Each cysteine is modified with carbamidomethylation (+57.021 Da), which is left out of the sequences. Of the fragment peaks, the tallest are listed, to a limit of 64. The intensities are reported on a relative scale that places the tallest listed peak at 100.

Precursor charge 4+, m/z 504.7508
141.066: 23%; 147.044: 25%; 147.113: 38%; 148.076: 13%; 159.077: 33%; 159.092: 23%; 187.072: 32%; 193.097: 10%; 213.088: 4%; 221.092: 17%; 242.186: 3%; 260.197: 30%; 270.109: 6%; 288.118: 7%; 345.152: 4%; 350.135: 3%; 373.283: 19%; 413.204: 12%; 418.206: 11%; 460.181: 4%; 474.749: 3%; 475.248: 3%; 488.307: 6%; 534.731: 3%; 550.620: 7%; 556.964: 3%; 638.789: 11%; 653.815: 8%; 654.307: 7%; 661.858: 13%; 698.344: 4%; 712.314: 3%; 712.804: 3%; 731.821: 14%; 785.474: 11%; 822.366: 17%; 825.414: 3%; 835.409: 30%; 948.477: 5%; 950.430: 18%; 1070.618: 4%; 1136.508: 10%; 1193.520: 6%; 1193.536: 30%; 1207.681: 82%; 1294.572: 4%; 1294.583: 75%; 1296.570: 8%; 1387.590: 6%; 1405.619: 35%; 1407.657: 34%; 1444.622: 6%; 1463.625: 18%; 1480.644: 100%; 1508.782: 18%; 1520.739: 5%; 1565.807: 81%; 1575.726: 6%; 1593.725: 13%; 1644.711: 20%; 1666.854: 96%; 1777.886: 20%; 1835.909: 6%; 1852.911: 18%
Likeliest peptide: YGETGWDHREPSLDIIK
Estimated confidence: 99%
Other contenders: none
Modifications: none
Share of listed intensity explained: 53%
Bond coverage: 13 of 16
Protein match: Biotin carboxylase (SMACR_09567, A0A8S8ZG96)
Position in protein: 1051-1067
Residues whose order the peaks leave open: R9-E10, P11-L13
Ion assignments:
y14: 1666.85
y10: 1207.68
y13: 1565.81
y1: 147.11
TG internal: 159.08
GE internal: 187.07
y2: 260.20
W immonium: 159.09
TG-H2O internal: 141.07
y15-H2O: 1777.89
y3: 373.28
y16: 1852.91
y12: 1508.78
b2: 221.09
b14^2: 822.37
y11^2: 661.86
PSLD internal: 413.20
y7: 785.47
a2: 193.10
GET internal: 288.12
GET-H2O internal: 270.11
y16-NH3: 1835.91
y4: 488.31
y9: 1070.62
TGWD internal: 460.18
y14-NH3^2: 825.41
y2-H2O: 242.19
b3: 350.14

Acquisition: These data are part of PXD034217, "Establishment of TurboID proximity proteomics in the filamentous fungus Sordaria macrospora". Taxon: Sordaria macrospora. Protease for the digest: trypsin. For these measurements the instrument was Q Exactive HF. Multiply charged fragments may be listed at their singly charged m/z, since the data were charge-deconvoluted.